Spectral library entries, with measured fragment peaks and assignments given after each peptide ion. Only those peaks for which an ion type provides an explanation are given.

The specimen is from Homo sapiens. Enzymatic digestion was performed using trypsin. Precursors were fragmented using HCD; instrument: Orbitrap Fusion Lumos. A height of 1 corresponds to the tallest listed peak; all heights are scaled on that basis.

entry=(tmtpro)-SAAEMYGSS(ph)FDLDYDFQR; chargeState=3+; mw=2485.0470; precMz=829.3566
#peak_mz I assignment
120.08 0.078 immonium F
136.08 0.529 immonium Y
175.12 0.110 y_1
221.09 0.043 int(YG)
229.12 0.025 int(DL)
276.13 0.030 int(FQ)
286.15 0.033 y_2-NH3
303.18 0.062 y_2
352.13 0.027 int(MYG)
392.25 0.043 b_1
433.22 0.024 y_3-NH3
450.25 0.297 y_3
463.28 0.107 b_2
506.33 0.027 a_3
534.32 0.215 b_3
565.27 0.156 y_4
635.37 0.072 a_4
663.36 1.000 b_4
728.33 0.378 y_5
766.41 0.090 a_5
776.39 0.041 b_5-H2O
794.40 0.817 b_5
843.36 0.354 y_6
929.47 0.065 a_6
956.44 0.311 y_7
957.46 0.318 b_6
1014.49 0.191 b_7
1071.47 0.300 y_8
1101.52 0.028 b_8
1170.54 0.057 b_9-H3PO4
1218.54 0.077 y_9
1287.56 0.076 y_10-H3PO4
1374.59 0.029 y_11-H3PO4
1431.61 0.064 y_12-H3PO4
Estimated confidence: 98%